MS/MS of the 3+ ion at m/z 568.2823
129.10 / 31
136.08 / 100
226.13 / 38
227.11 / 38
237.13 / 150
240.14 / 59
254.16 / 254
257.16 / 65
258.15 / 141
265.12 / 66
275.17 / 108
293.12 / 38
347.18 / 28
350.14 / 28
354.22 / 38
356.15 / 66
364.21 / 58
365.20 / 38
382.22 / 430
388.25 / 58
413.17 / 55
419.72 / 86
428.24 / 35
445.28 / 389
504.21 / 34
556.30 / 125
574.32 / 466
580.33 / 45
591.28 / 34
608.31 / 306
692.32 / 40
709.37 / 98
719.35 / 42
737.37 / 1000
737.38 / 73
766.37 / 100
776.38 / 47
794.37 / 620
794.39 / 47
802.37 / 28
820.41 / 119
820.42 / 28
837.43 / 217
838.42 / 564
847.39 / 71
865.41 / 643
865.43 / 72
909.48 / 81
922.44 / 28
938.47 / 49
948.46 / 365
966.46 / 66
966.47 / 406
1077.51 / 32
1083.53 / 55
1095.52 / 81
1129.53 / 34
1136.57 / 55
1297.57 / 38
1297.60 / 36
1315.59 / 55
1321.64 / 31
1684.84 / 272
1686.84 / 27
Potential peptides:
* RPQPEEGATYEGIQK, probability 99%
Mods: none
Chemical formula: C73H115N21O26
Theoretical neutral mass: 1701.8322 Da
Precursor mass error: -4.2 ppm
Intensity explained: 88%
Bonds covered: 12 of 14
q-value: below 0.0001
Measured neutral mass: 1701.825 Da
Annotation: y1-H2O = 129.10 | immonium Y = 136.08 | int(PE) = 227.11 | b2-NH3 = 237.13 | b4 2+ = 240.14 | b2 = 254.16 | y2-H2O = 257.16 | y2-NH3 = 258.15 | int(TY) = 265.12 | y2 = 275.17 | int(YEG) = 350.14 | a3 = 354.22 | int(PEE) = 356.15 | b3-H2O = 364.21 | b3-NH3 = 365.20 | b3 = 382.22 | y3 = 388.25 | y7 2+ = 419.72 | y4-NH3 = 428.24 | y4 = 445.28 | y5-H2O = 556.30 | y5 = 574.32 | a5 = 580.33 | b5-NH3 = 591.28 | b5 = 608.31 | a6 = 709.37 | b6-H2O = 719.35 | b6 = 737.37 | y6 = 737.38 | b7-H2O = 776.38 | b7 = 794.37 | y7-H2O = 820.42 | a8 = 837.43 | y7 = 838.42 | b8-H2O = 847.39 | b8 = 865.41 | y8 = 909.48 | a9 = 938.47 | b9-H2O = 948.46 | b9 = 966.46 | y9 = 966.47 | y10-H2O = 1077.51 | y10 = 1095.52 | b10 = 1129.53 | b12-H2O = 1297.57 | b12 = 1315.59 | y12 = 1321.64

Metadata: The sample was digested using trypsin.